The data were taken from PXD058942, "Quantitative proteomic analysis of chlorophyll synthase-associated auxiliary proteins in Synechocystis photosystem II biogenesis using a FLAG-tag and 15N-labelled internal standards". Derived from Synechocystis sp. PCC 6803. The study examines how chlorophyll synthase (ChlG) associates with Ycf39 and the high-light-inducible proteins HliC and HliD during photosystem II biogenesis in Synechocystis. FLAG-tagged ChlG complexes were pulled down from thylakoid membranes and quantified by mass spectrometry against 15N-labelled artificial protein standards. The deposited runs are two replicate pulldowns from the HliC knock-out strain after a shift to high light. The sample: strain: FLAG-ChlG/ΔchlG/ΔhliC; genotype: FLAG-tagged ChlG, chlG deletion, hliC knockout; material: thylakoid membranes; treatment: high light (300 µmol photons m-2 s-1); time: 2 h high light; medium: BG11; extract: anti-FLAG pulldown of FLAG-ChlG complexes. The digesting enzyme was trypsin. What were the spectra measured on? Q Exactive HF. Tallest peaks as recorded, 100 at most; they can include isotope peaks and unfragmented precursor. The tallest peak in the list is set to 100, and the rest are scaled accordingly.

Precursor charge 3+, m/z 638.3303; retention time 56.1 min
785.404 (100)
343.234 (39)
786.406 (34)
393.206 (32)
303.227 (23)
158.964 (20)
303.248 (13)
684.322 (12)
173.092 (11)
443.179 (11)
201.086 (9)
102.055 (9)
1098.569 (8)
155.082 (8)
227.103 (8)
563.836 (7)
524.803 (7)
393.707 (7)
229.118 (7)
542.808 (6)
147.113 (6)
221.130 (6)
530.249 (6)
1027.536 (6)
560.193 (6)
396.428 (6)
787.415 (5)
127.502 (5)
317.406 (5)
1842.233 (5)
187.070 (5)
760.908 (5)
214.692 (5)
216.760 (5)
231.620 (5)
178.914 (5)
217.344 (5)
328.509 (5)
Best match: ATEVETAIAELPETDPVK
Confidence: 0.90
Calculated monoisotopic mass: 1911.9677 Da
Precursor mass error: +0.7 ppm
Backbone bonds with an ion: 7 of 17
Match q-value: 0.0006
Protein's organism: Synechocystis sp.
Measured neutral mass: 1911.969 Da
Stretches of unproven order: A1-T2, E3-E5, T6-I8, E10-L11, P12-D15, P16-V17
Fragment ions:
- immonium E, 102.06
- y1, 147.11
- b2-H2O, 155.08
- b2, 173.09
- int. AE, 201.09
- int. PE, 227.10
- int. EV, 229.12
- y3, 343.23
- y7++, 393.21
- y7++ iso1, 393.71
- int. PETD, 443.18
- b5, 530.25
- b7-H2O, 684.32
- y7, 785.40
- y7 iso1, 786.41
- y7 iso2, 787.42
- y9, 1027.54
- y10, 1098.57